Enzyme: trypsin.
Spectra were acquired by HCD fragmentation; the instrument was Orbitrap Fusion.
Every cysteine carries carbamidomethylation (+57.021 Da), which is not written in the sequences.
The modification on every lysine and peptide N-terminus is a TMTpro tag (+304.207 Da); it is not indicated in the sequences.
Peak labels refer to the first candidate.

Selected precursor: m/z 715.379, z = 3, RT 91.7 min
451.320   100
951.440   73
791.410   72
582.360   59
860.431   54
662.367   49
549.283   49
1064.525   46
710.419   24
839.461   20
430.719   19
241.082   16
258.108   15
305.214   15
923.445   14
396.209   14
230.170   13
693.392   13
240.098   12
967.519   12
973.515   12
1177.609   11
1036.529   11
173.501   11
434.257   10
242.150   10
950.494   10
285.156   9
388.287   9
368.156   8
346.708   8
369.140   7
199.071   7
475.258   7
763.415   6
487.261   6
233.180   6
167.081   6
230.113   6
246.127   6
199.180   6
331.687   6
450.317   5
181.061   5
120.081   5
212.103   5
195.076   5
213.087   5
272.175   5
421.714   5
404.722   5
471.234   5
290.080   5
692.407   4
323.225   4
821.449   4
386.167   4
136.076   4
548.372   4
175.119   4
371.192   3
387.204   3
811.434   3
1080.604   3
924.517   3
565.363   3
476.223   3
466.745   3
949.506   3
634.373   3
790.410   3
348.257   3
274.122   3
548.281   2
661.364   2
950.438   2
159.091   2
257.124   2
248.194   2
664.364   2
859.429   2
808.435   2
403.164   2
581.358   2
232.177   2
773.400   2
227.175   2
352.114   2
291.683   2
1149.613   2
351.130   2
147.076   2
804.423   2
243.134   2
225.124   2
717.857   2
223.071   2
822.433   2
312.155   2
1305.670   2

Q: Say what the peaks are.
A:
y1: 451.320
y2: 582.360
y2 2+: 291.683
y3: 710.419
y4: 839.461
y5: 967.519
y6: 1080.604
b1: 434.257
b2: 549.283
b3: 662.367
b4: 791.410
b5: 951.440
b6: 1064.525
b7: 1177.609
b8: 1305.670
y3-H2O: 692.407
y3-NH3: 693.392
y4-H2O: 821.449
y4-NH3: 822.433
y5-H2O: 949.506
y5-NH3: 950.494
y5-H2O 2+: 475.258
b4-H2O: 773.400
a3: 634.373
a4: 763.415
a5: 923.445
a6: 1036.529
a7: 1149.613
int(LI-CO): 199.180
int(LE-H2O): 225.124
int(LI): 227.175
int(QE-CO): 230.113
int(QE-H2O): 240.098
int(IQ): 242.150
int(LE): 243.134
int(CL-CO): 246.127
int(QE): 258.108
int(CL): 274.122
int(EC): 290.080
int(QEQ-H2O): 368.156
int(IQE): 371.192
int(QEQ): 386.167
int(CLI): 387.204
int(LEC): 403.164
intact tag: 305.214

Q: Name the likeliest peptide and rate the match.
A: EDLECLIQEQMK (firm)

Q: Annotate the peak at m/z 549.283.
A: The peak at m/z 549.283 comes from b2, that is, the first 2 residues (ED), charge 1+.

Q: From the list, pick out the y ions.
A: y1, y2, y3, y4, y5 and y6.

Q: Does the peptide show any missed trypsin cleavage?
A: None were missed.

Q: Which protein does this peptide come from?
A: Gamma-adducin (Add3, Q62847), residues 69 to 80.